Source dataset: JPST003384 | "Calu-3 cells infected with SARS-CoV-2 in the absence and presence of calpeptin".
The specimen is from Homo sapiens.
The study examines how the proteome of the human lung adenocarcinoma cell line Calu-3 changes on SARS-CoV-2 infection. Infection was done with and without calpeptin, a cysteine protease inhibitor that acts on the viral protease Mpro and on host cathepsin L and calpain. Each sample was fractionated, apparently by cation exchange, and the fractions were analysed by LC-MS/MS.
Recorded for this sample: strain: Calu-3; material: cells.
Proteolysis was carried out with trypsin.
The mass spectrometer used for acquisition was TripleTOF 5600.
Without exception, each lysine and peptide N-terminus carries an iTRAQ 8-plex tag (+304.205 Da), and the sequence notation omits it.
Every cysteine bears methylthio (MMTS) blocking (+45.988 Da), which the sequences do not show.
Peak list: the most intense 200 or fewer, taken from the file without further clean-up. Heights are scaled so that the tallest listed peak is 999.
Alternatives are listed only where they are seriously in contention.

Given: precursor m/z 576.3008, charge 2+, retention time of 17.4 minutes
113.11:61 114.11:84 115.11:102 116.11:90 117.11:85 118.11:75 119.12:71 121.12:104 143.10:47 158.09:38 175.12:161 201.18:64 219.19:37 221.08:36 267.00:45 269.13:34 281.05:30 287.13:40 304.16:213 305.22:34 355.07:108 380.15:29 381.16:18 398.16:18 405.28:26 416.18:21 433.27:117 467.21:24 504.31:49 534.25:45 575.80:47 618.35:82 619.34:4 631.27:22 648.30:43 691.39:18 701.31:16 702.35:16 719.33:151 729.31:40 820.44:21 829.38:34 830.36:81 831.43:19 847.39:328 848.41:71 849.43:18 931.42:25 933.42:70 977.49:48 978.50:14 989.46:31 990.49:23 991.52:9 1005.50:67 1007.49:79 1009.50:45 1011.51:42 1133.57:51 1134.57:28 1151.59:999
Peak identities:
ion	m/z
y2	304.16
y1	175.12
y6	719.33
b1	433.27
tag reporter	121.12
tag reporter	115.11
tag reporter	116.11
tag reporter	117.11
tag reporter	114.11
b3	618.35
tag reporter	118.11
tag reporter	119.12
tag reporter	113.11
b2	504.31
b6	977.49
y4	534.25
y5	648.30
y2-NH3	287.13
y1-NH3	158.09
tag ion	305.22
a1	405.28
y5-NH3	631.27
y3-NH3	416.18
b6 M+1	978.50
Best hit: QANTEER
Reliability: probable, 95%
Other candidates: none
Modified residues: only the fixed ones; Calculated monoisotopic mass: 1150.5885 Da; Intensity explained: 40%; Backbone bonds with an ion: 5 of 6